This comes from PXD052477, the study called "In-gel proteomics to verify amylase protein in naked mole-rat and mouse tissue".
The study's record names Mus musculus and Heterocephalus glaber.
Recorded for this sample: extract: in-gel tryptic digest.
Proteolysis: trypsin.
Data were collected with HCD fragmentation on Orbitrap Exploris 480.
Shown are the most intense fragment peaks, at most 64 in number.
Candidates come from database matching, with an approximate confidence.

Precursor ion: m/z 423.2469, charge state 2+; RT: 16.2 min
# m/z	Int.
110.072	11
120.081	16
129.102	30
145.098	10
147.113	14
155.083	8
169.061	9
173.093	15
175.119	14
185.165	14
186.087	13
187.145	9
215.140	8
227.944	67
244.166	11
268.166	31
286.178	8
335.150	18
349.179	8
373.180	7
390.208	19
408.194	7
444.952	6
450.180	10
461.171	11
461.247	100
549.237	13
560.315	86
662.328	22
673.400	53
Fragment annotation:
m/z 175.119: y(1) +R
m/z 390.208: y(3) +SQ
m/z 461.247: y(4) +A
m/z 560.315: y(5) +V
m/z 673.400: y(6) +L
m/z 173.093: b(2) +AT
m/z 286.178: b(3) +L
m/z 373.180: y(3)-NH3
m/z 155.083: b(2)-H2O
m/z 268.166: b(3)-H2O
m/z 145.098: a(2)
m/z 187.145: int. TL-CO
m/z 215.140: int. TL
Match: ATLVASQR, probability 0.99
Modifications: none
Molecular formula: C35H64N12O12
Cleavages seen: 5 of 7
Observed mass: 844.479 Da
Order taken from the database: A1-T2, S6-Q7